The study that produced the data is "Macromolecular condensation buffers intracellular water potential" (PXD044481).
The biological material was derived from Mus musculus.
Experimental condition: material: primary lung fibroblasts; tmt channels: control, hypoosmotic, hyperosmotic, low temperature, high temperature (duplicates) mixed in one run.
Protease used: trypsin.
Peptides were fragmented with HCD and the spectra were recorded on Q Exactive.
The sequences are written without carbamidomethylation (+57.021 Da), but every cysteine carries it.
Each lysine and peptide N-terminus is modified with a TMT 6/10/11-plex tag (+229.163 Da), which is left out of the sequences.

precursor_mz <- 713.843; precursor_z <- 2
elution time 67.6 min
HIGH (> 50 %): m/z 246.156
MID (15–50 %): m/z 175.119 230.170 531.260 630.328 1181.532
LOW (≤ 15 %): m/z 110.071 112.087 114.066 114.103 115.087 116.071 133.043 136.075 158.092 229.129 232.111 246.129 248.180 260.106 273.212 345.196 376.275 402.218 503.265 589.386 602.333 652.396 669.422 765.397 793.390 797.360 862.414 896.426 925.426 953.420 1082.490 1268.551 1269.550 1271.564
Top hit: DGEVYCIDAR, probability 99%
Modifications: only the fixed ones; Monoisotopic mass: 1425.6761 Da; Matched intensity: 78%; Backbone bonds with an ion: 8 of 9; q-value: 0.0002; Observed mass: 1425.671 Da; Order not fixed by the main ion series: I7-D8
Fragment ions: 112.09 Imm-R-NH3, 133.04 Imm-C(cam), 136.08 Imm-Y, 158.09 y1-NH3+, 175.12 y1+, 229.13 y2-NH3+, 230.17 intact tag, 246.16 y2+, 345.20 b1+, 402.22 b2+, 503.27 a3+, 531.26 b3+, 602.33 a4+, 630.33 b4+, 765.40 a5+, 793.39 b5+, 797.36 y6+, 896.43 y7+, 925.43 a6+, 953.42 b6+, 1082.49 y9+, 1181.53 b8+